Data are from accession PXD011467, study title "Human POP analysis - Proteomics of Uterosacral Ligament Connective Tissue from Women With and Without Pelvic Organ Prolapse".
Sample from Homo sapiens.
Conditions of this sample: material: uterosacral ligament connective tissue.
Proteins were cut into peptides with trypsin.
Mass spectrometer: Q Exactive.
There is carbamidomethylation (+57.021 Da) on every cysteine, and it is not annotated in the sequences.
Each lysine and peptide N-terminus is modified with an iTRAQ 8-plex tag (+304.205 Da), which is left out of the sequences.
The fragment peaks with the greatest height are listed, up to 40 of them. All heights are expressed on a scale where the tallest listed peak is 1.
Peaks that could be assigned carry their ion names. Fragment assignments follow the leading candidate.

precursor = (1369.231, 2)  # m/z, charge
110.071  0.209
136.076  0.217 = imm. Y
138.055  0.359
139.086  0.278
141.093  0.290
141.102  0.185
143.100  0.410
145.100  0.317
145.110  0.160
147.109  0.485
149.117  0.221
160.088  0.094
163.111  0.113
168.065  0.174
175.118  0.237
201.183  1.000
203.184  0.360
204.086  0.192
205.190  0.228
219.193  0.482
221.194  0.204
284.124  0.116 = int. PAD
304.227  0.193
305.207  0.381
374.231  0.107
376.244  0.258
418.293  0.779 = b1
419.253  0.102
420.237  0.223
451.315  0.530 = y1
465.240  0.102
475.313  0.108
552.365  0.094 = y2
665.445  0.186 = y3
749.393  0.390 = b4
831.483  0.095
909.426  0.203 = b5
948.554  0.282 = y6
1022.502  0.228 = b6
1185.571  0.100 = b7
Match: LSEDCLYLNIYTPADLTK
Match probability: 99%
Molecular formula: C109[13C]14H197N27[15N]2O38S
Share of listed intensity explained: 29%
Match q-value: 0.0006
Measured neutral mass: 2736.447 Da
Stretches of unproven order: S2-D4, L8-T12, P13-D15